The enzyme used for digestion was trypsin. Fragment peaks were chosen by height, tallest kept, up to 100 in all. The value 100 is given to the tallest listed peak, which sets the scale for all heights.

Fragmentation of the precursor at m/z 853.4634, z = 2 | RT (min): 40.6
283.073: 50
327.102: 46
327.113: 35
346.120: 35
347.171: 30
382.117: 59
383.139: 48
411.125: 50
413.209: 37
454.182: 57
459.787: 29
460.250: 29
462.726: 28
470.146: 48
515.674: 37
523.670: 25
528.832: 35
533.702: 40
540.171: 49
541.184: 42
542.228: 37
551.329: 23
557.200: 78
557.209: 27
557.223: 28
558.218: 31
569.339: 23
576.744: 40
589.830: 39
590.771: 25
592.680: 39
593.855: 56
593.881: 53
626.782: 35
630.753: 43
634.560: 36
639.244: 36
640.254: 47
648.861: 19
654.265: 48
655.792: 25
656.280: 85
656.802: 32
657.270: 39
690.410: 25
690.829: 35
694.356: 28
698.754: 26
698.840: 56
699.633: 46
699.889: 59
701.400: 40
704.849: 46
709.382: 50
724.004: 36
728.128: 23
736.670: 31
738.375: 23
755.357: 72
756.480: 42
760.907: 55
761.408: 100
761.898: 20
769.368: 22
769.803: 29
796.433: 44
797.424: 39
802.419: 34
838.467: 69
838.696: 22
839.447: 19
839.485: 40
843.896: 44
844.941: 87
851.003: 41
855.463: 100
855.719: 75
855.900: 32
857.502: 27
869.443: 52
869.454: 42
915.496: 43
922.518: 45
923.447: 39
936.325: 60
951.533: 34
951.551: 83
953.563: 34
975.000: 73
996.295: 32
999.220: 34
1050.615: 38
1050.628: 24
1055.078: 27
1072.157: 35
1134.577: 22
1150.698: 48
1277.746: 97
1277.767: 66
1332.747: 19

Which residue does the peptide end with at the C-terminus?
Lysine (K).

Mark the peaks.
ion	m/z
y6	701.400
y7	838.467
y8	951.551
y9	1050.628
y12	1277.767
y15²⁺	760.907
y16²⁺	796.433
b7	557.223
b8	656.280
b9	755.357
b8-NH3	639.244
precursor-NH3²⁺	844.941
y15²⁺+i	761.408
y15²⁺+2i	761.898

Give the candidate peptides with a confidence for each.
1) NAGGEGAVVIHQLLAEK, probability 99%

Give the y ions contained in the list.
y6, y7, y8, y9, y12, y15 and y16.

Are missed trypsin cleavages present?
No site was missed.

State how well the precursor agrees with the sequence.
The error is -2.1 ppm, given a calculated m/z of 853.4652.

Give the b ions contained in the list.
b7, b8 and b9.